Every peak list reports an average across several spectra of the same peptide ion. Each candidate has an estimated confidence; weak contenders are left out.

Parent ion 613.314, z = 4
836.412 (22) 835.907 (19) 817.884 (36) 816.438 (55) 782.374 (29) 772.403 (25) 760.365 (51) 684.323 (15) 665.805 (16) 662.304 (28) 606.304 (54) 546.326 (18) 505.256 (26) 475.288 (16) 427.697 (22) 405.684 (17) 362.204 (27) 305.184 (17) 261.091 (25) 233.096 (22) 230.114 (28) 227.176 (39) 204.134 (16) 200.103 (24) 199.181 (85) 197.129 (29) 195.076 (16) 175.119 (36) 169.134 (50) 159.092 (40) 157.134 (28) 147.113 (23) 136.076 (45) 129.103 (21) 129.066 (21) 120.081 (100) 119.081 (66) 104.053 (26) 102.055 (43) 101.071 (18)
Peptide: TQGAAAFEGAVIAY[Carbamyl]EPVWAIGTGK
Probability: 90%
Chemical formula: C112H168N28O34; Calculated monoisotopic mass: 2449.2278 Da; Share of listed intensity explained: 34%; Bond coverage: 7 of 23; Source protein: Triosephosphate isomerase (tpiA, P0A858); Position in protein: 153-176; Order not fixed by the main ion series: T1-Q2, G3-W18
What each peak is:
836.412 (22)[none] 835.907 (19)[none] 817.884 (36)[none] 816.438 (55)[none] 782.374 (29)[none] 772.403 (25)[none] 760.365 (51)[none] 684.323 (15)[none] 665.805 (16)[none] 662.304 (28)[none] 606.304 (54)[none] 546.326 (18)[y6+] 505.256 (26)[none] 475.288 (16)[y5+] 427.697 (22)[none] 405.684 (17)[none] 362.204 (27)[y4+] 305.184 (17)[y3+] 261.091 (25)[none] 233.096 (22)[none] 230.114 (28)[b2+] 227.176 (39)[none] 204.134 (16)[y2+] 200.103 (24)[internal-GAA] 199.181 (85)[none] 197.129 (29)[none] 195.076 (16)[none] 175.119 (36)[none] 169.134 (50)[none] 159.092 (40)[immonium W] 157.134 (28)[none] 147.113 (23)[y1+] 136.076 (45)[immonium Y] 129.103 (21)[y1-H2O+] 129.066 (21)[none] 120.081 (100)[immonium F] 119.081 (66)[none] 104.053 (26)[none] 102.055 (43)[immonium E] 101.071 (18)[immonium Q]

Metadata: Taxonomy: Escherichia coli. Fragmentation technique: HCD.